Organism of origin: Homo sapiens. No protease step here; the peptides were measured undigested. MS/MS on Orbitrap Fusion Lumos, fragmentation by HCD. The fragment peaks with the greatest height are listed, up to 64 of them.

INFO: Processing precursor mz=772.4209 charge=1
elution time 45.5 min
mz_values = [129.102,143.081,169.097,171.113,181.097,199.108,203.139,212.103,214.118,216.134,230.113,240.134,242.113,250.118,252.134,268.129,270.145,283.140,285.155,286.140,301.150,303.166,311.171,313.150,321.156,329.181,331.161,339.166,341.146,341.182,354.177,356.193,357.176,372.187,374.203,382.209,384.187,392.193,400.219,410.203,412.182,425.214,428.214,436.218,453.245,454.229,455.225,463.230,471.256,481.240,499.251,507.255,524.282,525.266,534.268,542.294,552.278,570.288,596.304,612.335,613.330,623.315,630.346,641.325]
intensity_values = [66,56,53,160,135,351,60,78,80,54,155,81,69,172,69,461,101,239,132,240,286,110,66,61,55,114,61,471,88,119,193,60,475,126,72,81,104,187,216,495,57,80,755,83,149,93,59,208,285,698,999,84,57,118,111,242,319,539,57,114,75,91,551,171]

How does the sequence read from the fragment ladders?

Neutral mass 771.414 Da (precursor m/z 772.4209, 1+).

Reading the b ions from the N-terminus, with a proton (1.007) as the start:
b2 143.081: +142.074 = a mass that would fit A + A
b3 240.134: +97.053 = P
b4 341.182: +101.048 = T
b5 428.214: +87.032 = S
b6 499.251: +71.037 = A
b7 570.288: +71.037 = A
b8 641.325: +71.037 = A
Remainder from the last b ion to MH+ minus water: 113.09 = L/I

Partial sequence: [gap 142.074]PTSAAAL. Read L as L or I.

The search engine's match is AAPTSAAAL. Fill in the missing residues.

AA weighs 142.074, for the gap of 142.074.
Calculated mass 771.413 Da; observed 771.414 Da.

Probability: 99%
Explained peaks:
- 203.139: y2
- 630.346: y7
- 143.081: b2
- 240.134: b3
- 341.182: b4
- 428.214: b5
- 499.251: b6
- 570.288: b7
- 641.325: b8
- 612.335: y7-H2O
- 410.203: b5-H2O
- 481.240: b6-H2O
- 552.278: b7-H2O
- 623.315: b8-H2O
- 400.219: a5
- 471.256: a6
- 542.294: a7
- 613.330: a8
- 169.097: int(AP)
- 171.113: int(PT-CO)
- 181.097: int(PT-H2O)
- 199.108: int(PT)
- 212.103: int(SAA-H2O)
- 214.118: int(AAA)
- 230.113: int(SAA)
- 252.134: int(APT-H2O)
- 268.129: int(PTS-H2O)
- 270.145: int(APT)
- 286.140: int(PTS)
- 301.150: int(SAAA)
- 331.161: int(TSAA)
- 357.176: int(APTS)